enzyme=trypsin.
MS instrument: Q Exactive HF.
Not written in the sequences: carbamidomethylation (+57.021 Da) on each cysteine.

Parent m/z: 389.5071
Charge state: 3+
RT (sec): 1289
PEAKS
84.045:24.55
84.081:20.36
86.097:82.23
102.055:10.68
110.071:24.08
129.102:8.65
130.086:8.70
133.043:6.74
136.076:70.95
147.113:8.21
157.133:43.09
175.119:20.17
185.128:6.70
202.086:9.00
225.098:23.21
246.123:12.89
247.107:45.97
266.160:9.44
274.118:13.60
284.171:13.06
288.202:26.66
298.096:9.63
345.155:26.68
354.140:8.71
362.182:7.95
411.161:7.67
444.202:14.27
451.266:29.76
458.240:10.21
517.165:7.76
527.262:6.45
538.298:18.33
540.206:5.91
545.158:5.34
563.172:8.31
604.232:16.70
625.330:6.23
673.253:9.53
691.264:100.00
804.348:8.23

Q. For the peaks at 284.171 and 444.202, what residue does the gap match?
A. Here the gap is 160.031, a match for cysteine (C) with carbamidomethylation with its residue mass of 160.031.

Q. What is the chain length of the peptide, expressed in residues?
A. The peptide is 9 residues long.

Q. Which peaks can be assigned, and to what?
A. 147.113 y1; 284.171 y2; 444.202 y3; 604.232 y4; 691.264 y5; 804.348 y6; 129.102 y1-H2O; 130.086 y1-NH3; 266.160 y2-H2O; 673.253 y5-H2O; 274.118 b2-H2O; 345.155 b3-H2O; 458.240 b4-H2O; 157.133 internal AI-CO; 185.128 internal AI; 298.096 internal CH; 545.158 internal SCCH; 84.045 immonium Q-NH3; 84.081 immonium K-NH3; 86.097 immonium L/I; 110.071 immonium H; 133.043 immonium C(cam); 136.076 immonium Y

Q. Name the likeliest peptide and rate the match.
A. QYAISCCHK
Reliability: very strong, 99%

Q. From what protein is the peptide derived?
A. Fimbrin (FM, Q26574), residues 578 to 586; number of other genes with the same peptide: 1.